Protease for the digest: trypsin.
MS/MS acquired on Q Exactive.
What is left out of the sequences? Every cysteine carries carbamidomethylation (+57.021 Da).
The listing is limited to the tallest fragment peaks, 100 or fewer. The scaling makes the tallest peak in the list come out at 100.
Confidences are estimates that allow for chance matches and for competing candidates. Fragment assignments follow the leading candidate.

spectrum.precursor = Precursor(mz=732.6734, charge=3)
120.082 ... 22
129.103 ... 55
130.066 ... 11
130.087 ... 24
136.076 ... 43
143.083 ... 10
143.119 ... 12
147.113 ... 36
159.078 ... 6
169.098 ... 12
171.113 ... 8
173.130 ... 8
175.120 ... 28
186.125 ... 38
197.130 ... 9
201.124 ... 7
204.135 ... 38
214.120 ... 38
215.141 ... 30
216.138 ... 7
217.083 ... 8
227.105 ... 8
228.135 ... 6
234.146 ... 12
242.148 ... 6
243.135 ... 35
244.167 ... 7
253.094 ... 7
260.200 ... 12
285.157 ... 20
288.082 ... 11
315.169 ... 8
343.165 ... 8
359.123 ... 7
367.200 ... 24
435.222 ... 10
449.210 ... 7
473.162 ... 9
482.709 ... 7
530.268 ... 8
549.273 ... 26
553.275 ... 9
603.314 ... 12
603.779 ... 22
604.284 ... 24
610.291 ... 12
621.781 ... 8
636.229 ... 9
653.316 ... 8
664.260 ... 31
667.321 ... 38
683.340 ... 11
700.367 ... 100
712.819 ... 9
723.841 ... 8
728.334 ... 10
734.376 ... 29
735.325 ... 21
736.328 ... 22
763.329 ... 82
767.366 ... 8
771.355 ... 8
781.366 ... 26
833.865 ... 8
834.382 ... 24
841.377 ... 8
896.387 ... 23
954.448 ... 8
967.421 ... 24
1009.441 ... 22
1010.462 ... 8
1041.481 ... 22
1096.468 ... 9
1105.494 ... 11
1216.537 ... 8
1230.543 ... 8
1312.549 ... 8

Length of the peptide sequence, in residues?
19 amino acid residues.

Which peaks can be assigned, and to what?
ion	m/z
y1	147.113
y2	204.135
y3	367.200
y4	530.268
y9	1105.494
y10++	621.781
b2	243.135
b8	841.377
b9	954.448
b11++	603.779
b12++	653.316
b15++	833.865
y1-H2O	129.103
y1-NH3	130.087
y2-H2O	186.125
y6-CH4SO	728.334
b14-H2O++	767.366
a2	215.141
Imm-Y	136.076
b11++ iso1	604.284

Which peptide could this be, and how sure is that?
#1 IETGHSDTIHDVVM[Oxidation]DYYGK [99%]